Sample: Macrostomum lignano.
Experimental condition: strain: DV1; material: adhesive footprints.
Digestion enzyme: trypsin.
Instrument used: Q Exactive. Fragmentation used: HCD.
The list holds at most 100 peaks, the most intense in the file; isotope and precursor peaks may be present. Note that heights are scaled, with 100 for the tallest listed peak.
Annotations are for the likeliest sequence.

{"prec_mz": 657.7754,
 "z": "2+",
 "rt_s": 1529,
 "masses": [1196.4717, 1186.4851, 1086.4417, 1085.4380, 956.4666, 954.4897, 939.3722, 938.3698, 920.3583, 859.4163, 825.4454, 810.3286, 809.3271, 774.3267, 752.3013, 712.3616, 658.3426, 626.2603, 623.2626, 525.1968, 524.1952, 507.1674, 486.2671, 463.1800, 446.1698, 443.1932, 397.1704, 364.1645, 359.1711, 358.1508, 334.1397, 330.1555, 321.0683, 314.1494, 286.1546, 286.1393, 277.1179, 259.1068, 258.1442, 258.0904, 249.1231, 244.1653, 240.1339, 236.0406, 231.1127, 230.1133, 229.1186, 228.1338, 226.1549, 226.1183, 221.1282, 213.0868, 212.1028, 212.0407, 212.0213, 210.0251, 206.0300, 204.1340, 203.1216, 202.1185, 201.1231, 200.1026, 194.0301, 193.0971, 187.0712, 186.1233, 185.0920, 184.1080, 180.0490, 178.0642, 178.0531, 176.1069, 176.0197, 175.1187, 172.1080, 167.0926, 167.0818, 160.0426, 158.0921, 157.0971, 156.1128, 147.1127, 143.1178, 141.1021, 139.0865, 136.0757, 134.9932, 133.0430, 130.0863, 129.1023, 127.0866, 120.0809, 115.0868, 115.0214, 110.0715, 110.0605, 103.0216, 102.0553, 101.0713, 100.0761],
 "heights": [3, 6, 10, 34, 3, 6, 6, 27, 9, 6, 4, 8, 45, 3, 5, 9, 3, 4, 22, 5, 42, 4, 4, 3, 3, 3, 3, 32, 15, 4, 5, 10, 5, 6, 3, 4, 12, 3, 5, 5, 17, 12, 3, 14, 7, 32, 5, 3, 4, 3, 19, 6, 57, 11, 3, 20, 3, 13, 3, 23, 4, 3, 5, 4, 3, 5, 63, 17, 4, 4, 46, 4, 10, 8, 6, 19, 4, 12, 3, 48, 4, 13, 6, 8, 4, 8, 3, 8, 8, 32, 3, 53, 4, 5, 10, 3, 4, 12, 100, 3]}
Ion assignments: 101.0713: a1 | 102.0553: E immonium | 120.0809: F immonium | 129.1023: y1-H2O | 130.0863: y1-NH3 | 133.0430: C(cam) immonium | 147.1127: y1 | 186.1233: y2-H2O | 187.0712: internal-EG | 201.1231: internal-EV-CO | 202.1185: a2 | 203.1216: a2 13C | 204.1340: y2 | 212.1028: b2-H2O | 221.1282: internal-TF-CO | 229.1186: internal-EV | 230.1133: b2 | 231.1127: internal-TF-H2O | 249.1231: internal-TF | 259.1068: internal-FE-H2O | 277.1179: internal-FE | 286.1393: internal-GEV | 321.0683: internal-C(cam)C(cam) | 334.1397: internal-FEG | 359.1711: b3-H2O | 364.1645: y3 | 446.1698: internal-GEVC(cam) | 463.1800: internal-FEGE | 507.1674: y4-NH3 | 524.1952: y4 | 525.1968: y4 13C | 623.2626: y5 | 752.3013: y6 | 809.3271: y7 | 810.3286: y7 13C | 920.3583: y8-H2O | 938.3698: y8 | 939.3722: y8 13C | 1085.4380: y9 | 1086.4417: y9 13C | 1186.4851: y10
Shortlist: {"(cam)-ATFEGEVC(cam)C(cam)GK": "85%"}
Chemical formula: C53H83N15O20S2
Explained intensity: 59%
Backbone bonds with an ion: 10 of 10
Measured neutral mass: 1313.536 Da
Order not fixed by the main ion series: none